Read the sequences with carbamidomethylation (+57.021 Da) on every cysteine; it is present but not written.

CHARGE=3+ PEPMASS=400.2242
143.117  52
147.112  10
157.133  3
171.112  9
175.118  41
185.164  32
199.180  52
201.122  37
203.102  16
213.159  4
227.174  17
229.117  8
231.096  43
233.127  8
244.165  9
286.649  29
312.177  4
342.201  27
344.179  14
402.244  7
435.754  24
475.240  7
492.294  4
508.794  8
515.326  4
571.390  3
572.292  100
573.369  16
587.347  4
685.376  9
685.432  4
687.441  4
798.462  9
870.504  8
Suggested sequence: GLTELLPYHR, probability 99%
Precursor error: +0.1 ppm
Share of listed intensity explained: 66%
Bonds covered: 7 of 9
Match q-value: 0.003
Observed mass: 1197.651 Da
Residues whose order the peaks leave open: G1-L2, T3-E4
Interpreted peaks: {"175.118": "y_1", "312.177": "y_2", "475.240": "y_3", "572.292": "y_4", "286.649": "y_4(2+)", "685.376": "y_5", "798.462": "y_6", "171.112": "b_2", "143.117": "a_2", "244.165": "a_3", "199.180": "LL-28 internal", "203.102": "TE-28 internal", "227.174": "LL internal", "231.096": "TE internal", "344.179": "LTE internal"}

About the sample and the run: Protease: trypsin. These spectra were measured on Q Exactive HF.